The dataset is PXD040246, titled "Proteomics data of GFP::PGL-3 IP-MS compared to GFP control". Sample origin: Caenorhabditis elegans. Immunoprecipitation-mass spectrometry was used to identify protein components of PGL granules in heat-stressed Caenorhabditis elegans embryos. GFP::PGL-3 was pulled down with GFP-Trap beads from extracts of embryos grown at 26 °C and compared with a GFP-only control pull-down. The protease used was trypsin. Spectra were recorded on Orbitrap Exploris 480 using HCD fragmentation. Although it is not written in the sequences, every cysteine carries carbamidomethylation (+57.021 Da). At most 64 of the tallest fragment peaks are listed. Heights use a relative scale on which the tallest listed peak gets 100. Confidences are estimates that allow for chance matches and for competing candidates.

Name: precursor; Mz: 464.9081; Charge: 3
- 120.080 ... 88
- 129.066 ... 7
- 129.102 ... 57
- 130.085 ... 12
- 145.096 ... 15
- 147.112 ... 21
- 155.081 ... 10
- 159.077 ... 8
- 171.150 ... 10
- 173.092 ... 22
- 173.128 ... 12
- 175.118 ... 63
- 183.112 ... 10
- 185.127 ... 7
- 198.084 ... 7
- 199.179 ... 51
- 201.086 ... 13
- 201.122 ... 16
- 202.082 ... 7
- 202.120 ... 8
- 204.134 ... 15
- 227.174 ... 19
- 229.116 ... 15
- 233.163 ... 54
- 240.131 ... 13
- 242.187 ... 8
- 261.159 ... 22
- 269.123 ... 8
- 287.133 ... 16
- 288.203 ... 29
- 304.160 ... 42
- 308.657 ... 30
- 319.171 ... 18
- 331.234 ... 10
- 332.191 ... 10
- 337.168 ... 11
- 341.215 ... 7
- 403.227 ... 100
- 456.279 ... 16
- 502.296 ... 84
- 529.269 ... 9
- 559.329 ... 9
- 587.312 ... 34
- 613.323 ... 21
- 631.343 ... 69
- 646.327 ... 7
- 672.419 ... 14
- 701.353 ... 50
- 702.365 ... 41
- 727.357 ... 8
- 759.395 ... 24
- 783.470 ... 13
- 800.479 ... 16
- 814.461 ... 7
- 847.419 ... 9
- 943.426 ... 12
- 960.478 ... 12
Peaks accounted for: {"175.118": "y1 +R", "304.160": "y2 +E", "403.227": "y3 +V", "202.120": "y3^2", "502.296": "y4 +V", "631.343": "y5 +E", "702.365": "y6 +A", "759.395": "y7 +G", "960.478": "y9 +NS", "261.159": "b2 +FI", "332.191": "b3 +A", "287.133": "y2-NH3", "613.323": "y5-H2O", "529.269": "b5-H2O", "233.163": "a2", "129.066": "internal-GA", "145.096": "internal-AT-CO", "155.081": "internal-AT-H2O", "173.092": "internal-AT", "185.127": "internal-IA", "201.086": "internal-AE", "201.122": "internal-EV-CO", "202.082": "internal-NS", "229.116": "internal-EV", "120.080": "Imm-F"}
Ranked matches:
1) FIATNSGAEVVER, probability 0.99
Molecular formula: C60H97N17O21 | Mass error: -1.5 ppm | Matched intensity: 58% | Source protein: Ufm1-specific protease (odr-8, Q94218) | Organism: Caenorhabditis elegans | Order not fixed by the main ion series: F1-I2, N5-S6